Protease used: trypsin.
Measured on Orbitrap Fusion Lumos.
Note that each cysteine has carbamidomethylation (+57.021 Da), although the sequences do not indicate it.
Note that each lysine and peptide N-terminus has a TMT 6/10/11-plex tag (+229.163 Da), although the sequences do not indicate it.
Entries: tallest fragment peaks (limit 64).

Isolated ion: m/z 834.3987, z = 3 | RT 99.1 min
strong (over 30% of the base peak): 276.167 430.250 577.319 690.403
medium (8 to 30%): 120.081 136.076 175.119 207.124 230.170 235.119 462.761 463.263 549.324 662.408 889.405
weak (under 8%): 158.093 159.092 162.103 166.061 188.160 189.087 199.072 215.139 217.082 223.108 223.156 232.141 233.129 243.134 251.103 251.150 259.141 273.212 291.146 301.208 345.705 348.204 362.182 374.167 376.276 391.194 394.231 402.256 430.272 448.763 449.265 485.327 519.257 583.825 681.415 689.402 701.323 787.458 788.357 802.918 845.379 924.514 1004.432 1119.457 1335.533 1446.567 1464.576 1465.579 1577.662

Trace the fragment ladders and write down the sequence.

The precursor has m/z 834.3987 and charge 3+, which gives a neutral mass of 2500.174 Da.

Take water plus a proton (19.018) as the start and read the y series from the C-terminus:
y1 175.119: +156.101 = R
y2 276.167: +101.048 = T
y3 391.194: +115.027 = D
y5 701.323: +310.129 = a gap, perhaps F + Y
y6 788.357: +87.034 = S
y7 889.405: +101.048 = T
y8 1004.432: +115.027 = D
y9 1119.457: +115.025 = D
y11 1335.533: +216.076 = a gap, perhaps D + T, or E + S
y12 1464.576: +129.043 = E
y13 1577.662: +113.086 = L/I
Remaining mass between the last y ion and MH+: 923.52 = a gap that this step does not resolve

b ladder, starting at 1.007 for a proton, read from the N-terminus:
b1 301.208: +300.201 = A with the terminal +229.16
b2 430.250: +129.042 = E
b3 577.319: +147.069 = F
b4 690.403: +113.084 = L/I
b5 787.458: +97.055 = P
b6 924.514: +137.056 = H

What the steps support is AEFLPHLE<216.076>DDTS<310.129>DTR; they leave the rest open. L stands for leucine or isoleucine, which have the same mass.

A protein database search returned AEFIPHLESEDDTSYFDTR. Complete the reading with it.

SE weighs 216.075, for the gap of 216.076.
YF weighs 310.132, for the gap of 310.129.
Its calculated mass is 2500.160 Da, and the precursor gives 2500.174.

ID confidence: 99%
Peak assignments: 120.081: imm. F, 136.076: imm. Y, 158.093: y(1)-17, 175.119: y(1), 189.087: internal TS, 199.072: internal ES-18, 207.124: internal PH-28, 215.139: internal LE-28, 217.082: internal ES, 223.108: internal SY-28, 223.156: internal HL-28, 230.170: whole tag, 235.119: internal PH, 243.134: internal LE, 251.103: internal SY, 251.150: internal HL, 259.141: y(2)-17, 273.212: a(1), 276.167: y(2), 301.208: b(1), 348.204: internal IPH, 374.167: y(3)-17, 391.194: y(3), 402.256: a(2), 430.250: b(2), 462.761: b(6)^2+, 463.263: b(6)^2+ iso1, 549.324: a(3), 577.319: b(3), 583.825: b(8)^2+, 662.408: a(4), 690.403: b(4), 701.323: y(5), 787.458: b(5), 788.357: y(6), 889.405: y(7), 924.514: b(6), 1004.432: y(8), 1119.457: y(9), 1335.533: y(11), 1446.567: y(12)-18, 1464.576: y(12), 1465.579: y(12) iso1, 1577.662: y(13)